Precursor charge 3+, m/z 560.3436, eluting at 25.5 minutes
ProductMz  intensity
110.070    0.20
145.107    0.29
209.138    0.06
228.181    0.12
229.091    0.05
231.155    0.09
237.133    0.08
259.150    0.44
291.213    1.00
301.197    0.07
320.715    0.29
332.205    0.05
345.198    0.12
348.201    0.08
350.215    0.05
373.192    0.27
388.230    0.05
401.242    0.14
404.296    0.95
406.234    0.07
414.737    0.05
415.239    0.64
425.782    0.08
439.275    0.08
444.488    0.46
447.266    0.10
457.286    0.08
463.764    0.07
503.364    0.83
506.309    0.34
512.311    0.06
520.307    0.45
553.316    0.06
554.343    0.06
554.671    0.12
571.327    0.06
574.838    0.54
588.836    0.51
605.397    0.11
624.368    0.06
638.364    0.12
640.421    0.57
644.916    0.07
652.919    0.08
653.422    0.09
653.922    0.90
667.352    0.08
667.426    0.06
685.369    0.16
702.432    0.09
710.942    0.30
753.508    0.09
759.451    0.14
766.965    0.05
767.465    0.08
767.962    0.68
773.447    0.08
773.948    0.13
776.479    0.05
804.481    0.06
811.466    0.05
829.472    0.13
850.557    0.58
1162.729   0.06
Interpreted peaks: {"y1 +K[iTRAQ4plex]": 291.213, "y2 +I": 404.296, "y3 +V": 503.364, "y4 +H": 640.421, "y4²⁺": 320.715, "y5 +L": 753.508, "y6 +P": 850.557, "y6²⁺": 425.782, "y8²⁺ +SK[iTRAQ4plex]": 605.397, "y9²⁺ +P": 653.922, "y10²⁺ +N": 710.942, "b1 +[iTRAQ4plex]-N": 259.150, "b2 +N": 373.192, "b5 +PSK[iTRAQ4plex]": 829.472, "b5²⁺": 415.239, "b6²⁺ +P": 463.764, "b7²⁺ +L": 520.307, "b8²⁺ +H": 588.836, "b9²⁺ +V": 638.364, "y9-H2O²⁺": 644.916, "y10-NH3²⁺": 702.432, "b5-H2O": 811.466, "b5-H2O²⁺": 406.234, "a1": 231.155, "a2": 345.198, "parent-H2O³⁺": 554.343, "parent-NH3³⁺": 554.671, "HV-CO internal": 209.138, "HV internal": 237.133, "PLH internal": 348.201, "LHV internal": 350.215, "PSK[iTRAQ4plex]-H2O internal": 439.275, "PLHV internal": 447.266, "PSK[iTRAQ4plex] internal": 457.286, "NPSK[iTRAQ4plex] internal": 571.327, "PSK[iTRAQ4plex]PL internal": 667.426, "PSK[iTRAQ4plex]PLH internal": 804.481, "imm H": 110.070, "cleaved tag": 145.107}
Top candidate: [iTRAQ4plex]-NNPSK[iTRAQ4plex]PLHVIK[iTRAQ4plex]
ID confidence: 0.99
Modifications: an iTRAQ 4-plex tag on the N-terminus, an iTRAQ 4-plex tag on K5 and an iTRAQ 4-plex tag on K11
Chemical formula: C68[13C]9H131N20[15N]3O18
Monoisotopic mass: 1678.0255 Da
Matched intensity: 73%
Cleavages seen: 9 of 10
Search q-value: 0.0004
Taxon: Homo sapiens
Measured neutral mass: 1678.009 Da
Order not fixed by the main ion series: S4-K5

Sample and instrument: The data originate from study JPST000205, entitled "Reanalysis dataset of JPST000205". Sample origin: Homo sapiens. iTRAQ 4-plex labelled peptides from HCT116 clones, SCX fractionation, reversed-phase LC-MS/MS on LTQ Orbitrap Velos with HCD (and CID) fragmentation. Digestion of the proteins employed trypsin. Note that the instrument was LTQ Orbitrap Velos.